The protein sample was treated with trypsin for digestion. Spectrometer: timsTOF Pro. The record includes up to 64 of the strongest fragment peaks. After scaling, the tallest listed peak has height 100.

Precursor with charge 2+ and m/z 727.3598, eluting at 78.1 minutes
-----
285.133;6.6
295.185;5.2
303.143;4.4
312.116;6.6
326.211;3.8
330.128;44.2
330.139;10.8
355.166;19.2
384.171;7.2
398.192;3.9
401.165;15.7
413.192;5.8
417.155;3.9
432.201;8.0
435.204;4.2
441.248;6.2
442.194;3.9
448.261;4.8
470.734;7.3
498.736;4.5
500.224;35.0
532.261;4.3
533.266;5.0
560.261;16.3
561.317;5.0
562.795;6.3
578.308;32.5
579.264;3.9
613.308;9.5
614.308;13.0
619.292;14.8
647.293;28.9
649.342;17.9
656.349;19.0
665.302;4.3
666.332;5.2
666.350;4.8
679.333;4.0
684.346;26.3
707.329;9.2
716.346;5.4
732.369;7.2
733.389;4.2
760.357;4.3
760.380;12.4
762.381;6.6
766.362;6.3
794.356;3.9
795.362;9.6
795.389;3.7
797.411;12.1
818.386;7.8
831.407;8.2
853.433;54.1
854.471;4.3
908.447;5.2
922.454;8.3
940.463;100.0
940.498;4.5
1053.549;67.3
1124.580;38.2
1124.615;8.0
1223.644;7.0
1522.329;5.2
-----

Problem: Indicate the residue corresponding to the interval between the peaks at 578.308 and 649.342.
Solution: Taking the difference yields 71.034, in agreement with alanine (A), residue mass 71.037.

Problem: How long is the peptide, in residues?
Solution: The peptide is 13 residues long.

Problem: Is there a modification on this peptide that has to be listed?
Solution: No modifications to list.

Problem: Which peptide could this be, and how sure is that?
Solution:
* DDVALSGFAHFFK [99%]

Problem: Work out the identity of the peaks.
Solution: 441.25 [y3], 578.31 [y4], 649.34 [y5], 853.43 [y7], 940.46 [y8], 470.73 [y8(2+)], 1053.55 [y9], 1124.58 [y10], 562.80 [y10(2+)], 1223.64 [y11], 330.13 [b3], 401.17 [b4], 922.45 [y8-H2O], 312.12 [b3-H2O], 285.13 [int. HF], 413.19 [int. GFAH], 432.20 [int. HFF]

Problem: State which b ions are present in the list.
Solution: b3 and b4.

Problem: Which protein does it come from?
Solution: Ferritin (LOC110537946, A0A8C7R2U6, Oncorhynchus mykiss), residues 48 to 60; it is shared, with other genes numbering 2.

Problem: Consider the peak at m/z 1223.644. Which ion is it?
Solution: The peak at m/z 1223.644 is assigned to y11, which represents the last 11 residues (VALSGFAHFFK), charge 1+.